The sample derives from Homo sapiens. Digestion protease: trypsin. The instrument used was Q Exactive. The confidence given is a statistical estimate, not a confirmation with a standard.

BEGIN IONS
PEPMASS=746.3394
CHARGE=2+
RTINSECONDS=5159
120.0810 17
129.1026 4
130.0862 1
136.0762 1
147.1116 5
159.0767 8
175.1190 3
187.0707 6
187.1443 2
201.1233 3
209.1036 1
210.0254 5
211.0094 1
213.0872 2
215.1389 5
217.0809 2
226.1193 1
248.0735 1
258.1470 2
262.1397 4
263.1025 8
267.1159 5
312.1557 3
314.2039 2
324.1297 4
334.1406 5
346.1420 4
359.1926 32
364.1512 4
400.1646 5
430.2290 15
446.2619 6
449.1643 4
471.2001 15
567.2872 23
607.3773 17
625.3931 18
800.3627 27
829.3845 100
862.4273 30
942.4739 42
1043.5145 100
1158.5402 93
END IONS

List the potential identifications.
DAFDTLFDHAPDK
Confidence: 0.99

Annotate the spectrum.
{"imm(F)": 120.0810, "y1-H2O": 129.1026, "y1-NH3": 130.0862, "y1": 147.1116, "a2": 159.0767, "b2": 187.0707, "internal TL-CO": 187.1443, "internal HA": 209.1036, "internal PD": 213.0872, "internal TL": 215.1389, "internal DT": 217.0809, "y2": 262.1397, "internal FD": 263.1025, "internal DHA": 324.1297, "b3": 334.1406, "internal FDT-H2O": 346.1420, "y3": 359.1926, "internal FDT": 364.1512, "y4": 430.2290, "b4": 449.1643, "internal FDHA": 471.2001, "y5": 567.2872, "y7": 829.3845, "y8": 942.4739, "y9": 1043.5145, "y10": 1158.5402}

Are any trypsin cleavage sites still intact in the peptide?
Missed sites: 0.

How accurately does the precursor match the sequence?
Against the calculated m/z of 746.3412, the error is -2.4 ppm.

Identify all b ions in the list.
b2, b3 and b4.